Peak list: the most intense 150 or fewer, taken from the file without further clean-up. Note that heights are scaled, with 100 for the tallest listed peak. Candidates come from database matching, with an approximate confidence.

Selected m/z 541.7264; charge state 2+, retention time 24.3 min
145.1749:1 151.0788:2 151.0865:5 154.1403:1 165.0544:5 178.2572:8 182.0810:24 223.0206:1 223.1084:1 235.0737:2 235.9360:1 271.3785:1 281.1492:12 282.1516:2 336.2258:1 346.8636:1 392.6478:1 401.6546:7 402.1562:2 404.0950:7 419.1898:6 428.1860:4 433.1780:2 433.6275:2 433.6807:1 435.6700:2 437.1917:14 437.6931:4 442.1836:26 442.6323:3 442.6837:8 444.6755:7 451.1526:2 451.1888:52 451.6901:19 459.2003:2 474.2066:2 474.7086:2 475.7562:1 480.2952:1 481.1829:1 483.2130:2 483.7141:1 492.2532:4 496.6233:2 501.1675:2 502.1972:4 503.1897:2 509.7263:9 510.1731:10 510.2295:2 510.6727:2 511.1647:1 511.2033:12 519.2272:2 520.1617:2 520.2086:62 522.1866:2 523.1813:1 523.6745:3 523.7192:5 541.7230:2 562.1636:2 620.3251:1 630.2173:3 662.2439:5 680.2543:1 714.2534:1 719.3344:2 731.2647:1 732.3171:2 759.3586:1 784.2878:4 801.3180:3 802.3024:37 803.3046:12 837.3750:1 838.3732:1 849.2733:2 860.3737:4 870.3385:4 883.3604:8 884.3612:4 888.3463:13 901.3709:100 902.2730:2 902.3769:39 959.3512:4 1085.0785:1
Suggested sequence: M[+15.9949]SEEHTAVY
Conf.: confident, 98%
Modifications: oxidation on M1
Formula: C45H67N11O18S
Theoretical neutral mass: 1081.4386 Da
Error: -0.3 ppm
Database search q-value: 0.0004
Organism: Homo sapiens
Precursor neutral mass: 1081.438 Da
Assigned peaks: y(1) 182.0810 | b(2) 235.0737 | y(2) 281.1492 | y(2)+i 282.1516 | b(7)-18^2 392.6478 | b(7)^2 401.6546 | b(7)^2+i 402.1562 | b(8)-18^2 442.1836 | b(8)-18^2+i 442.6837 | b(8)^2 451.1888 | b(8)^2+i 451.6901 | y(8)-18^2 459.2003 | precursor-64^2 509.7263 | precursor-64^2+i 510.2295 | precursor^2 541.7230 | b(5) 630.2173 | y(6) 719.3344 | b(6) 731.2647 | b(7)-18 784.2878 | b(7) 802.3024 | b(7)+i 803.3046 | b(8)-64 837.3750 | b(8)-64+i 838.3732 | b(8)-18 883.3604 | b(8)-18+i 884.3612 | b(8) 901.3709 | b(8)+i 902.3769

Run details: Organism(s): Homo sapiens. Sample conditions: material: brain tumor tissue; clinical group: medulloblastoma; extract: HLA class I immunoprecipitation (W6/32). Enzyme field: none; sample not digested. Setup: Orbitrap Fusion Lumos, CID.